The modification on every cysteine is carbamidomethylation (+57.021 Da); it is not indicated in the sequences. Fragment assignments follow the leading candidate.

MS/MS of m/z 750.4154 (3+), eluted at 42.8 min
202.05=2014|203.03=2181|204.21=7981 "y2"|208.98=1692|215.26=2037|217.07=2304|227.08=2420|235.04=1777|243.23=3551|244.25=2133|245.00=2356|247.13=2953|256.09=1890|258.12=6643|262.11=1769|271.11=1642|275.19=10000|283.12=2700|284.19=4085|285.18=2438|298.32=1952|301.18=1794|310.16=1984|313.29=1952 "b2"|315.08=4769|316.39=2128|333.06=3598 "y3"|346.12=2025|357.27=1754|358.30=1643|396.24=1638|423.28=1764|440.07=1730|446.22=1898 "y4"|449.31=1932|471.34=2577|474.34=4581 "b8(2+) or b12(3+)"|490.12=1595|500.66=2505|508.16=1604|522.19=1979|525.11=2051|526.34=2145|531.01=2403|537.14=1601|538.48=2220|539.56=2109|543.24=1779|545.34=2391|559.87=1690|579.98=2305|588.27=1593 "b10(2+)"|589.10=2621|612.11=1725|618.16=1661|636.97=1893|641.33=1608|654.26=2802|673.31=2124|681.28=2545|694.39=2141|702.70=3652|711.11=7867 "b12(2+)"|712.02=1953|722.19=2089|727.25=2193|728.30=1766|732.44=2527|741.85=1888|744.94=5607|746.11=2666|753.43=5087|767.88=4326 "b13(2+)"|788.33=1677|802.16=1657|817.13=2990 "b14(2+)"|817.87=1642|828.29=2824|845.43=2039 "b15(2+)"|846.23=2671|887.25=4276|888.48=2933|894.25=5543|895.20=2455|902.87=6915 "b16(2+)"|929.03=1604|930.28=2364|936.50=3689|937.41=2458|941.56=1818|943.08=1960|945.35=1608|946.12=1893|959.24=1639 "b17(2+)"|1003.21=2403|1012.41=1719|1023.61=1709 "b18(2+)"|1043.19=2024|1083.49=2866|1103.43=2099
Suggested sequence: RRPRPNVAEVMNIVGNIEGK
Certainty: 99%
Theoretical neutral mass: 2248.2223 Da
Bonds covered: 9 of 19
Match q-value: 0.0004
Organism: Bacillus subtilis
Neutral mass: 2248.224 Da

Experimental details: The sample under study is from Bacillus subtilis subsp. subtilis NCIB 3610 = ATCC 6051 = DSM 10. Experimental condition: strain: NCIB 3610; material: pellicle biofilm cells; time: 32 h. Digestion was done with trypsin. These are HCD spectra. Fragment masses are of low resolution, good to about 0.5 m/z.